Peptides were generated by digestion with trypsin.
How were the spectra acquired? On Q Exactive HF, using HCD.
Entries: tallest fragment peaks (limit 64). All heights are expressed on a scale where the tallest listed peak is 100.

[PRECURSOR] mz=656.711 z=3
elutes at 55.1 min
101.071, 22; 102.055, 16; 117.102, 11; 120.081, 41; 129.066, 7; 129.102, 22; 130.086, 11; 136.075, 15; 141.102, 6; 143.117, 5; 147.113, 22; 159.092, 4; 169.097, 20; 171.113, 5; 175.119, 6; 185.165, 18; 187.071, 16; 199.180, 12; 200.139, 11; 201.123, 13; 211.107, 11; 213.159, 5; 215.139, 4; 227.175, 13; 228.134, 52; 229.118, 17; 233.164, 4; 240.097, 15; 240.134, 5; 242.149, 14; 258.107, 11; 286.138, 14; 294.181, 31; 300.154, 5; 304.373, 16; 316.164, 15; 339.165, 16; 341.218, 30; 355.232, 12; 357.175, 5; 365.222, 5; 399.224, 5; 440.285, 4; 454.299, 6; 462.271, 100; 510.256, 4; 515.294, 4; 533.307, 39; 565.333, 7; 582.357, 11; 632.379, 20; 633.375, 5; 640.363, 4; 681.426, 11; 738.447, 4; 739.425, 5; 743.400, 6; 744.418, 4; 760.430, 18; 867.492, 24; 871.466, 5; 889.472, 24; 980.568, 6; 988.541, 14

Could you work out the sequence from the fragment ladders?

The uncharged mass of the precursor at m/z 656.711 (3+) is 1967.111 Da.

Here is the y series, read from the C-terminus and starting from water plus a proton (19.018):
y1 147.113: +128.095 = K
y2 294.181: +147.068 = F
y3 365.222: +71.041 = A
y4 462.271: +97.049 = P
y5 533.307: +71.036 = A
y6 632.379: +99.072 = V
y7 760.430: +128.051 = Q
y8 889.472: +129.042 = E
y9 988.541: +99.069 = V
Last y ion to MH+: 979.58 = a stretch of undetermined residues

From the N-terminus, the b series, with one proton (1.007) as its origin:
b2 228.134: +227.127 = a gap that may be A + R, or L/I + N, or Q + V (this step gives no order)
b3 341.218: +113.084 = L/I
b4 454.299: +113.081 = L/I
b5 582.357: +128.058 = Q
b6 681.426: +99.069 = V
b7 738.447: +57.021 = G
b8 867.492: +129.045 = E
b9 980.568: +113.076 = L/I

The steps fix [gap 227.127]LLQVGELVEQVAPAFK, where a mass stands for residues that they leave open. Read L as L or I.

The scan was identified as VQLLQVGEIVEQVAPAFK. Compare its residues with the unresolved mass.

VQ accounts for the 227.127 gap (calc. 227.127).
Total: 1967.109 Da calculated, 1967.111 Da from the precursor.

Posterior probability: 0.99
Assignments: 101.07 -> imm. Q, 102.06 -> imm. E, 120.08 -> imm. F, 129.10 -> y1-H2O, 130.09 -> y1-NH3, 141.10 -> AP-CO internal, 143.12 -> VA-CO internal, 147.11 -> y1, 169.10 -> AP internal, 171.11 -> VA internal, 185.17 -> IV-CO internal, 187.07 -> GE internal, 199.18 -> LL-CO internal, 200.14 -> a2, 201.12 -> VE-CO internal, 211.11 -> b2-NH3, 213.16 -> IV internal, 227.18 -> LL internal, 228.13 -> b2, 229.12 -> VE internal, 240.10 -> EQ-H2O internal, 240.13 -> APA internal, 242.15 -> QL internal, 258.11 -> EQ internal, 286.14 -> VGE internal, 294.18 -> y2, 300.15 -> GEI internal, 316.16 -> PAF internal, 339.17 -> VEQ-H2O internal, 341.22 -> b3, 355.23 -> QLL internal, 357.18 -> VEQ internal, 365.22 -> y3, 399.22 -> VGEI internal, 454.30 -> b4, 462.27 -> y4, 533.31 -> y5, 565.33 -> b5-NH3, 582.36 -> b5, 632.38 -> y6, 681.43 -> b6, 738.45 -> b7, 743.40 -> y7-NH3, 760.43 -> y7, 867.49 -> b8, 871.47 -> y8-H2O, 889.47 -> y8, 980.57 -> b9, 988.54 -> y9